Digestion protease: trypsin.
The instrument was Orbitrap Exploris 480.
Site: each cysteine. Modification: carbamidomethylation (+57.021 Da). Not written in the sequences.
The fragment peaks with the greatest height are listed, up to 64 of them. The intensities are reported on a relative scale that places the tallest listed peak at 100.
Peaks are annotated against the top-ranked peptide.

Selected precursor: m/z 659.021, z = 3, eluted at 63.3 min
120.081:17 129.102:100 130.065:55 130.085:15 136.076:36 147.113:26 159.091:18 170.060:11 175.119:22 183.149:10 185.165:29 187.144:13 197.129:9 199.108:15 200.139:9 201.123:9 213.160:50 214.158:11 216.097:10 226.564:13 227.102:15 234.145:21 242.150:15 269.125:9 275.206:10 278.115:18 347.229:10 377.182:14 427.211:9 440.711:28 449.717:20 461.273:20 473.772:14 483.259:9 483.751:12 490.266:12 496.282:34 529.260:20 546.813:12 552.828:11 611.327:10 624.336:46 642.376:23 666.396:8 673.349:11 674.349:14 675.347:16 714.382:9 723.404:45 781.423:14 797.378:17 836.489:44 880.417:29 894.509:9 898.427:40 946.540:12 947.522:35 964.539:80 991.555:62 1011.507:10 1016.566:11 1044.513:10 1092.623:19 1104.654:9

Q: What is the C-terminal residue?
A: K, that is, lysine.

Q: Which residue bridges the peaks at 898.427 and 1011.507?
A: The residue matching the gap of 113.080 is leucine or isoleucine (L/I), residue mass 113.084.

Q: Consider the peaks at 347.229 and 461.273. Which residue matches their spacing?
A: Gap 114.044: asparagine (N), residue mass 114.043.

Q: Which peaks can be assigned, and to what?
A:
m/z 147.11: y1 +K
m/z 234.15: y2 +S
m/z 347.23: y3 +I
m/z 461.27: y4 +N
m/z 624.34: y5 +Y
m/z 723.40: y6 +V
m/z 836.49: y7 +I
m/z 964.54: y8 +Q
m/z 529.26: b5
m/z 797.38: b8 +PGN
m/z 898.43: b9 +T
m/z 449.72: b9²⁺
m/z 1011.51: b10 +I
m/z 130.09: y1-NH3
m/z 946.54: y8-H2O
m/z 947.52: y8-NH3
m/z 473.77: y8-H2O²⁺
m/z 880.42: b9-H2O
m/z 440.71: b9-H2O²⁺
m/z 129.10: a2
m/z 185.17: int. IV-CO
m/z 199.11: int. EP-CO
m/z 201.12: int. IS
m/z 213.16: int. IV
m/z 216.10: int. NT
m/z 227.10: int. EP
m/z 242.15: int. IQ
m/z 269.13: int. PGN
m/z 278.12: int. YN
m/z 377.18: int. VYN
m/z 483.26: int. PGNTI
m/z 490.27: int. IVYN
m/z 136.08: Y immonium

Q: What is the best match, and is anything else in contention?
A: VGKDEPGNTIQIVYNISK
How sure: 0.99

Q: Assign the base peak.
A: Ion a2 is the peak at m/z 129.102: the first 2 residues (VG), charge 1+, minus CO.